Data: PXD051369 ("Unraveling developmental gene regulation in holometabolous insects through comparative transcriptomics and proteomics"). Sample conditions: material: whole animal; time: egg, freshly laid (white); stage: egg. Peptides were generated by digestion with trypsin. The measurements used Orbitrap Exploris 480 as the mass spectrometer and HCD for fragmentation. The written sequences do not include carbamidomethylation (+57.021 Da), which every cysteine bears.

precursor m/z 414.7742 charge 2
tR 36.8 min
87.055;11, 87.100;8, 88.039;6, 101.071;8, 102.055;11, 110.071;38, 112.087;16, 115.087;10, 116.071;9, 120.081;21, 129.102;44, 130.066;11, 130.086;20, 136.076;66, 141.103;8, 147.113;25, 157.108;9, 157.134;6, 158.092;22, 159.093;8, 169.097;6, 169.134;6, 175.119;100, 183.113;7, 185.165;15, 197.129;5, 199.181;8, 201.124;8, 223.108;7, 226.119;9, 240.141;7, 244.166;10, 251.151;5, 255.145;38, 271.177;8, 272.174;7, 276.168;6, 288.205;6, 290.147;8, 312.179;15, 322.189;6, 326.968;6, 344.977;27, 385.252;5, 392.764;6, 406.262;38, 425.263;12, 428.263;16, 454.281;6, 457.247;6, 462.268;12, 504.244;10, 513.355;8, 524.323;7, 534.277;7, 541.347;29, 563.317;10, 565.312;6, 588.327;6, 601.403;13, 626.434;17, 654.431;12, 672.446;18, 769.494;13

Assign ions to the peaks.
112.087	immonium R-NH3
157.108	y(1)-H2O
158.092	y(1)-NH3
175.119	y(1)
271.177	b(5)²⁺
288.205	y(2)
406.262	p-NH3²⁺
428.263	b(4)
513.355	a(5)
524.323	b(5)-NH3
541.347	b(5)
601.403	y(5)
626.434	a(6)
654.431	b(6)
672.446	y(6)

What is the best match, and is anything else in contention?
RATVLIR - 0.95

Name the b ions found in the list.
b4, b5 and b6.

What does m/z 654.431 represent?
Identity of m/z 654.431: b(6) - the first 6 residues (RATVLI), charge 1+.

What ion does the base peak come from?
m/z 175.119, ion y(1), the last residue (R), charge 1+.